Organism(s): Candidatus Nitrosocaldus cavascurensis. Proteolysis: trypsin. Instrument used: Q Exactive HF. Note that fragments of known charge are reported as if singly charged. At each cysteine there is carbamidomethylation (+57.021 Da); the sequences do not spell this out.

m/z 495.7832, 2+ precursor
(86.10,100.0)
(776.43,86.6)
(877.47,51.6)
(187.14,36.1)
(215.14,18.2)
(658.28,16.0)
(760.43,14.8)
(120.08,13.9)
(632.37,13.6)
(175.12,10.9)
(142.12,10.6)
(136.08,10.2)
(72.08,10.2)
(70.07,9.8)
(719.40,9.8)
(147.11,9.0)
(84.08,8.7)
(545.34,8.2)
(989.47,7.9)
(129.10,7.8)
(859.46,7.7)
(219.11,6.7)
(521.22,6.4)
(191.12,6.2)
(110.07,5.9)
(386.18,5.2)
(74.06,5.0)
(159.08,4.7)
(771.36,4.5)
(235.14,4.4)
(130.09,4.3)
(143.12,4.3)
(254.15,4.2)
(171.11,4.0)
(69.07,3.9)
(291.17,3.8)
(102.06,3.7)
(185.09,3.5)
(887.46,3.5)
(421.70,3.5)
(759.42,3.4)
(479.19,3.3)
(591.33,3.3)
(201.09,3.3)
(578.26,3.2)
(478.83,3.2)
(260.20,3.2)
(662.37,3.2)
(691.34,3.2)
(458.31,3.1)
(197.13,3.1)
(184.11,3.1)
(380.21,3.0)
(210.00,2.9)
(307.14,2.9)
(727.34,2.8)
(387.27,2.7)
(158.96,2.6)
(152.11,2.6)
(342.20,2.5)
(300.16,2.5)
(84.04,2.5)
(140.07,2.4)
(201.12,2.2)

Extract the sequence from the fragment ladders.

The 2+ precursor at m/z 495.7832 corresponds to a neutral mass of 989.552 Da.

y-ion series, C-terminus onward, starting at 19.018 (water plus a proton):
y1 175.12: +156.10 = R
y3 387.27: +212.15 = a gap that fits L/I + V (order open)
y4 458.31: +71.04 = A
y5 545.34: +87.03 = S
y6 632.37: +87.03 = S
y7 719.40: +87.03 = S
y8 776.43: +57.03 = G
y9 877.47: +101.04 = T
What remains between the final y ion and the whole peptide (MH+)? 113.09 = L/I

Putting the steps together: LTGSSSA<212.15>R. This is not a full sequence. Mass does not tell L from I, so L stands for either.

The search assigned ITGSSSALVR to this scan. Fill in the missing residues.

Gap 212.15 -> LV (212.152)
Peptide mass: 989.551 Da (calculated).

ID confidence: secure
Labelled peaks:
* 72.08 = V immonium
* 74.06 = T immonium
* 86.10 = L/I immonium
* 159.08 = int(TG)
* 175.12 = y1+
* 187.14 = a2+
* 197.13 = b2-H2O+
* 215.14 = b2+
* 254.15 = b3-H2O+
* 387.27 = y3+
* 458.31 = y4+
* 545.34 = y5+
* 632.37 = y6+
* 719.40 = y7+
* 776.43 = y8+
* 859.46 = y9-H2O+
* 877.47 = y9+